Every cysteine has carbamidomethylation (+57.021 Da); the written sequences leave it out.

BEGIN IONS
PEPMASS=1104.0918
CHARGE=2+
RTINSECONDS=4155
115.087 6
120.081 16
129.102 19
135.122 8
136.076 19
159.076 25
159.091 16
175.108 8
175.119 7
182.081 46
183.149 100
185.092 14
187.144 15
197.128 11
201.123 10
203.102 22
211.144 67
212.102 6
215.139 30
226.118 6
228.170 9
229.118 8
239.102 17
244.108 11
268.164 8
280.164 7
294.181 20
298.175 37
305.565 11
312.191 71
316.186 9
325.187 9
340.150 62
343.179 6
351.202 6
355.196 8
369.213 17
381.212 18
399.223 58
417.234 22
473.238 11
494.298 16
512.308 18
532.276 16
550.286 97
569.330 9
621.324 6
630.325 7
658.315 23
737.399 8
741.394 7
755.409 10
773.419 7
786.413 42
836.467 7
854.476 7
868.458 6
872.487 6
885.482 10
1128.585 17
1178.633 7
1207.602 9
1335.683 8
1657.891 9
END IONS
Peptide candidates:
  TTITIGWVKPLFDGGAPITGY [99%]
Mods: none | Calculated monoisotopic mass: 2206.1674 Da | Explained intensity: 77% | Bonds covered: 11 of 20 | Measured neutral mass: 2206.169 Da | Residues whose order the peaks leave open: I5-W7, P10-G15, P17-I18
Explained peaks: 120.081 imm. F, 136.076 imm. Y, 159.076 internal TG, 159.091 imm. W, 175.108 a2, 182.081 y1, 183.149 internal PL-28, 185.092 b2-18, 187.144 internal TI-28, 197.128 internal TI-18, 203.102 b2, 211.144 internal PL, 215.139 internal TI, 226.118 internal GAP, 228.170 internal VK, 239.102 y2, 244.108 internal GW, 294.181 internal PIT-18, 298.175 b3-18, 312.191 internal PIT, 316.186 b3, 340.150 y3, 343.179 internal GWV, 369.213 internal PITG, 399.223 b4-18, 417.234 b4, 473.238 internal PLFD, 512.308 b5-18, 532.276 y5-18, 550.286 y5, 569.330 b6-18, 621.324 y6, 755.409 b7-18, 773.419 b7, 854.476 b8-18, 872.487 b8, 1207.602 y12, 1335.683 y13, 1657.891 b16

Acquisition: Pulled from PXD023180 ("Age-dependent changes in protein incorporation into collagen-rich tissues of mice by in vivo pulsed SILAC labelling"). The sample material stems from Mus musculus. Recorded for this sample: treatment: pulsed SILAC heavy lysine diet. Digest: trypsin. Fragmentation technique: HCD.